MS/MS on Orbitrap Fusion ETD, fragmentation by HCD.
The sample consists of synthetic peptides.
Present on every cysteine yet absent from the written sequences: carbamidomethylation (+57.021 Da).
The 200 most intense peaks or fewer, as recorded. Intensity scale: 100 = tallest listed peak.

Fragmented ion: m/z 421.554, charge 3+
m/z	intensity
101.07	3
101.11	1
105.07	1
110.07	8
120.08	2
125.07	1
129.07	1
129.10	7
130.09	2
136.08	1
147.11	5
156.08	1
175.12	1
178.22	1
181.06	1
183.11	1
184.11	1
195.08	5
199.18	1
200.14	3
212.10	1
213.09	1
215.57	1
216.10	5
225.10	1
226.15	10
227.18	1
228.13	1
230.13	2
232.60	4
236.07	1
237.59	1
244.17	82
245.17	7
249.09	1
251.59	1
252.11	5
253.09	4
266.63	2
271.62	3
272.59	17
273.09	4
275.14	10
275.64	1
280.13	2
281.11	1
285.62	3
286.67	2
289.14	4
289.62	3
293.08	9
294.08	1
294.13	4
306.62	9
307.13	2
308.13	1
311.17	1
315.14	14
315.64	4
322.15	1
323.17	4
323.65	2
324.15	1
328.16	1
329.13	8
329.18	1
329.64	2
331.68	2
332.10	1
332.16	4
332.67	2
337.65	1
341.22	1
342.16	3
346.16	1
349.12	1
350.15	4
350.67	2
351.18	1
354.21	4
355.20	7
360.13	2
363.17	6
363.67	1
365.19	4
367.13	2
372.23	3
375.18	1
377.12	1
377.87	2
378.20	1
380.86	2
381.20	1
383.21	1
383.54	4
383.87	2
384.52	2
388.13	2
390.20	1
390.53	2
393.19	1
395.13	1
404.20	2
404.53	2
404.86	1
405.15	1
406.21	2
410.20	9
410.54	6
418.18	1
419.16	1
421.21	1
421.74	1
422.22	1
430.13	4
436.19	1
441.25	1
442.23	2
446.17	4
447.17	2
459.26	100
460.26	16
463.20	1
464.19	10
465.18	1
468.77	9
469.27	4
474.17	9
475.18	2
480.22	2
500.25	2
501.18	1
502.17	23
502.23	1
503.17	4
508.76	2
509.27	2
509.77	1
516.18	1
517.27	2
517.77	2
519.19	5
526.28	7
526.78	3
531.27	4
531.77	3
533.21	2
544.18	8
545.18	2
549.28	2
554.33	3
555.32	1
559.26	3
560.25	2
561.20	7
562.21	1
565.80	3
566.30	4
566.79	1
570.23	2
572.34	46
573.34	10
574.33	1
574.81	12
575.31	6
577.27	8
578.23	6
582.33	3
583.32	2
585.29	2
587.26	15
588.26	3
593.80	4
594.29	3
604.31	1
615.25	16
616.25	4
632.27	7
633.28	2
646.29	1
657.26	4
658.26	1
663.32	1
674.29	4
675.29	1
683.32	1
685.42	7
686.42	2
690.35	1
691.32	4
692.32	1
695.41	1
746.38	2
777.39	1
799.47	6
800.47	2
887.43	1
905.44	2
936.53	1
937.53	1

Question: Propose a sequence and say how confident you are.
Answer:
1) NPDHNLLSQPK	0.99

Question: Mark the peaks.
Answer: 101.07 [imm(Q)]; 101.11 [imm(K)]; 110.07 [imm(H)]; 129.10 [y1-H2O+]; 130.09 [y1-NH3+]; 147.11 [y1+]; 184.11 [a2+]; 195.08 [b2-NH3+]; 199.18 [int LL-CO]; 200.14 [int NL-CO]; 212.10 [b2+]; 213.09 [int PD]; 216.10 [int SQ]; 225.10 [int DH-CO]; 226.15 [y2-H2O+]; 227.18 [int LL]; 228.13 [int NL]; 230.13 [y4++]; 232.60 [b4++]; 244.17 [y2+]; 245.17 [y2+ isotope]; 252.11 [int HN]; 253.09 [int DH]; 281.11 [b5-NH3++]; 286.67 [y5++]; 289.62 [b5++]; 311.17 [int LSQ-H2O]; 329.18 [int LSQ]; 337.65 [b6-NH3++]; 341.22 [int NLL]; 346.16 [b6++]; 350.15 [int PDH]; 354.21 [y3-H2O+]; 355.20 [y3-NH3+]; 365.19 [int HNL]; 367.13 [int DHN]; 372.23 [y3+]; 383.54 [y10+++]; 383.87 [y10+++ isotope]; 436.19 [a4+]; 441.25 [y4-H2O+]; 442.23 [y4-NH3+]; 446.17 [b4-H2O+]; 459.26 [y4+]; 460.26 [y4+ isotope]; 464.19 [b4+]; 468.77 [y8++]; 469.27 [y8++ isotope]; 480.22 [int DHNL]; 517.27 [y9-H2O++]; 517.77 [y9-NH3++]; 526.28 [y9++]; 526.78 [y9++ isotope]; 554.33 [y5-H2O+]; 555.32 [y5-H2O+ isotope]; 561.20 [b5-NH3+]; 562.21 [b5-NH3+ isotope]; 565.80 [y10-H2O++]; 566.30 [y10-H2O++ isotope]; 572.34 [y5+]; 573.34 [y5+ isotope]; 574.81 [y10++]; 575.31 [y10++ isotope]; 577.27 [int PDHNL]; 578.23 [b5+]; 663.32 [a6+]; 674.29 [b6-NH3+]; 675.29 [b6-NH3+ isotope]; 685.42 [y6+]; 686.42 [y6+ isotope]; 690.35 [int PDHNLL]; 691.32 [b6+]; 692.32 [b6+ isotope]; 799.47 [y7+]; 800.47 [y7+ isotope]; 936.53 [y8+]; 937.53 [y8+ isotope]